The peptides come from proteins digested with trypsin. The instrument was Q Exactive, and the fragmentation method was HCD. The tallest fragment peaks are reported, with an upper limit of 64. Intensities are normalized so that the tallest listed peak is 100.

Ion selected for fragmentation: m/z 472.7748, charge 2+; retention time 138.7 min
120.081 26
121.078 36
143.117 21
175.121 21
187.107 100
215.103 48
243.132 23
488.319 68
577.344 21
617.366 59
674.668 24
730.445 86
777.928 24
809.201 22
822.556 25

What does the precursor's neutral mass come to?
It comes to 943.535 Da, via (m/z − 1.00728) × 2.

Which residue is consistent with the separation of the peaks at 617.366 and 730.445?
The separation is 113.079, consistent with leucine or isoleucine (L/I) at residue mass 113.084.

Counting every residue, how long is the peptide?
A total of 8 residues.

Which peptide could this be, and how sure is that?
DVLELVTR, probability 99%

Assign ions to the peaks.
[(175.12, "y1+"), (488.32, "y4+"), (617.37, "y5+"), (730.45, "y6+"), (215.10, "b2+"), (187.11, "a2+"), (243.13, "internal-LE")]

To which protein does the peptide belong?
Light-independent protochlorophyllide reductase subunit N (chlN, Q6YXP4), residues 441 to 448.

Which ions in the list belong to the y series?
y1, y4, y5 and y6.